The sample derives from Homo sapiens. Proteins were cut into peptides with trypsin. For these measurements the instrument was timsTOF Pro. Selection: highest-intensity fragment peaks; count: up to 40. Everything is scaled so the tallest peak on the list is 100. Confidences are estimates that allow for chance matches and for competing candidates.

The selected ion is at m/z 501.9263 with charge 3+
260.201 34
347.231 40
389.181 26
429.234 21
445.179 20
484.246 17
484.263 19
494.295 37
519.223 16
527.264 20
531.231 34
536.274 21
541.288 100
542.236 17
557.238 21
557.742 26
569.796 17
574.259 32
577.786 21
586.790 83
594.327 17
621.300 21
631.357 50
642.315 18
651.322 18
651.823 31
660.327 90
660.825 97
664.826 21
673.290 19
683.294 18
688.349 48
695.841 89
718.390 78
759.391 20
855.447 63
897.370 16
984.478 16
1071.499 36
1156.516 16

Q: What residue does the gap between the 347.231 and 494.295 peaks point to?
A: A residue mass of 147.068, that of phenylalanine (F), matches the observed gap of 147.064.

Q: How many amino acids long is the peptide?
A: Residues: 13.

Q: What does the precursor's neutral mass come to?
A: It is 1502.757 Da, since (m/z − 1.00728) × 3 gives that value.

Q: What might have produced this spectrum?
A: IAFTSEHSHFSLK
Match confidence: 99%

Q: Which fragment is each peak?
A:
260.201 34 y2
347.231 40 y3
389.181 26 ?
429.234 21 ?
445.179 20 ?
484.246 17 ?
484.263 19 ?
494.295 37 y4
519.223 16 ?
527.264 20 y9-H2O²⁺
531.231 34 ?
536.274 21 y9²⁺
541.288 100 ?
542.236 17 ?
557.238 21 ?
557.742 26 ?
569.796 17 ?
574.259 32 ?
577.786 21 y10-H2O²⁺
586.790 83 y10²⁺
594.327 17 ?
621.300 21 ?
631.357 50 y5
642.315 18 ?
651.322 18 y11-H2O²⁺
651.823 31 ?
660.327 90 y11²⁺
660.825 97 y11²⁺ isotope
664.826 21 ?
673.290 19 ?
683.294 18 ?
688.349 48 ?
695.841 89 y12²⁺
718.390 78 y6
759.391 20 ?
855.447 63 y7
897.370 16 ?
984.478 16 y8
1071.499 36 ?
1156.516 16 ?

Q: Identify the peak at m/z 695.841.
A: Peak m/z 695.841 -> y12²⁺: the last 12 residues (AFTSEHSHFSLK), charge 2+.

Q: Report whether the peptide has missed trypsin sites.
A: It has none.